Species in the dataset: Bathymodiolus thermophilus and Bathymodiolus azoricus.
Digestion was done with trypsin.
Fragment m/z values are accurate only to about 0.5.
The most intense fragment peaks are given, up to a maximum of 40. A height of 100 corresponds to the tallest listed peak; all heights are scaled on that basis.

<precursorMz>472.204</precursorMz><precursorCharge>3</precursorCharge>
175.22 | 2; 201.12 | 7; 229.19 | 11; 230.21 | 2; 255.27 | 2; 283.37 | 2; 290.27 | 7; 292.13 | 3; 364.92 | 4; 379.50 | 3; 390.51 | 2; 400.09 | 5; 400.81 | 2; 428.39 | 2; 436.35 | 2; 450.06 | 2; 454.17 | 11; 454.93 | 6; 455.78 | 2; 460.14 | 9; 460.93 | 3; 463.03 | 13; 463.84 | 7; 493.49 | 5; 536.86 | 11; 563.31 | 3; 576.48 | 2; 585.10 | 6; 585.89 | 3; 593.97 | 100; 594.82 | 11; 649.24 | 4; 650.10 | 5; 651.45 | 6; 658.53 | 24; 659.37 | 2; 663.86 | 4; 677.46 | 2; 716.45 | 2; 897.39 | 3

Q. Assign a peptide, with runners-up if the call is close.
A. VENSWAEHGDDR (prob. 0.99)

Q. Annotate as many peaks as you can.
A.
* 201.12 = a2
* 229.19 = b2
* 290.27 = y2
* 364.92 = y6^2
* 493.49 = y8^2
* 536.86 = y9^2
* 563.31 = b10^2
* 593.97 = y10^2
* 649.24 = y11-H2O^2
* 658.53 = y11^2

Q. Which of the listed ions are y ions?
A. y2, y6, y8, y9, y10 and y11.

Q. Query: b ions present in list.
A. b2 and b10.

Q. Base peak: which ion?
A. Peak at m/z 593.97, assigned y10^2: the last 10 residues (NSWAEHGDDR), charge 2+.

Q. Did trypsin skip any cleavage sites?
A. There are none.